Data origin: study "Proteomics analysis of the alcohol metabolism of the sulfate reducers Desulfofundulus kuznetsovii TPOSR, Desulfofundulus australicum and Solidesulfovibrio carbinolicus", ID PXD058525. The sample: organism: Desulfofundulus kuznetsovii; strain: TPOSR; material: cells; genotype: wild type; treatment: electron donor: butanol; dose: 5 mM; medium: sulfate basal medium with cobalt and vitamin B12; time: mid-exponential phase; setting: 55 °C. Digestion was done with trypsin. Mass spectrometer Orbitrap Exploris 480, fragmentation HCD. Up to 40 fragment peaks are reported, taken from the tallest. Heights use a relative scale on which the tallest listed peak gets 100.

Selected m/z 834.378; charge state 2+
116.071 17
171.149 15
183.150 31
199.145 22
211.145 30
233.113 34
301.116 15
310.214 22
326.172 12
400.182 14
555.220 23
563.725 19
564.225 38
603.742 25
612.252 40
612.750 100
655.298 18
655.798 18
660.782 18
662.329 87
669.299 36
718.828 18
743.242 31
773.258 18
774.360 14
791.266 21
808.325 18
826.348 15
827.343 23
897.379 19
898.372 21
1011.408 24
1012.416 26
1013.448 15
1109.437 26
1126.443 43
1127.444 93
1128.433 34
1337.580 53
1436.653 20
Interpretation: DGHSGGDSIANDPLVVD, 85%
Chemical formula: C68H106N20O29
Calculated monoisotopic mass: 1666.7435 Da
Intensity explained: 29%
Bonds covered: 6 of 16
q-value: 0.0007
Protein: Rhodanese-related sulfurtransferase (SAMN02745219_00175, A0A1M6AJZ1)
Residues: 125-141
Specificity: one end was not made by the enzyme
Residues the ladder does not order: D1-I9, L14-V15, V16-D17
Assignments: 233.113 -> y2+ | 301.116 -> internal AND | 310.214 -> internal PLV | 326.172 -> internal DPL | 555.220 -> b12-NH3++ | 563.725 -> b12++ | 603.742 -> b13-NH3++ | 612.252 -> b13++ | 808.325 -> b9-H2O+ | 826.348 -> b9+ | 897.379 -> b10+ | 1011.408 -> b11+ | 1012.416 -> b11+ 13C | 1126.443 -> b12+